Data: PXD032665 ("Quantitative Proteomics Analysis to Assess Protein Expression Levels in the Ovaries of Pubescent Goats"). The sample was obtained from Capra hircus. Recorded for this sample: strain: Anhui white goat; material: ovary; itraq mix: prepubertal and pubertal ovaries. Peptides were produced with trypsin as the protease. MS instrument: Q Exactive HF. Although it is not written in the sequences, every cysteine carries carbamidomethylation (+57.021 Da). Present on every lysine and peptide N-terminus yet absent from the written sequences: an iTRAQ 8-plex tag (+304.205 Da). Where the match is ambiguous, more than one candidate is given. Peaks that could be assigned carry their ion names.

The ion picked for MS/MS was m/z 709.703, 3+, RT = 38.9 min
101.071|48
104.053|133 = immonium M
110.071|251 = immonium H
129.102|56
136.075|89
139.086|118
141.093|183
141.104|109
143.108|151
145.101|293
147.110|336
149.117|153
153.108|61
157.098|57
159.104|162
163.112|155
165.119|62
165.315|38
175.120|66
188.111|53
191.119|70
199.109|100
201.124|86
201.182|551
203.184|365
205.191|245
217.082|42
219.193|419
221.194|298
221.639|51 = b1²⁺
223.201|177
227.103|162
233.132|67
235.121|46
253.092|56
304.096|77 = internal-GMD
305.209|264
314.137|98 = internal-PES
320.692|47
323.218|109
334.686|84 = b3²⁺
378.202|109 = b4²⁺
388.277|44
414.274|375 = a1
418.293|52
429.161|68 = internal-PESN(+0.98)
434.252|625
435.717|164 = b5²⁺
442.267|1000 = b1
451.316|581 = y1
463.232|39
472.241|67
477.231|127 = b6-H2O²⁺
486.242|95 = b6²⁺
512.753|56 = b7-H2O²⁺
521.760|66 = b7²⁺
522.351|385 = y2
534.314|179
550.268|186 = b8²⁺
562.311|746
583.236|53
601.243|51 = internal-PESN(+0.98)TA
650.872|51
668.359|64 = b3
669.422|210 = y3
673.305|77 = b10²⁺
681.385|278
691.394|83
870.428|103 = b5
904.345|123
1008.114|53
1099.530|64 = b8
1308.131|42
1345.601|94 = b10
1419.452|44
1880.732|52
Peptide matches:
1) HPESN(+0.98)TAGMDIFAK | 99%
Intensity explained: 37% | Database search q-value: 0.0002 | Protein match: Chloride intracellular channel protein (CLIC4, A0A452E998) | Position in protein: 111-124 | Organism: Capra hircus | Neutral mass: 2126.087 Da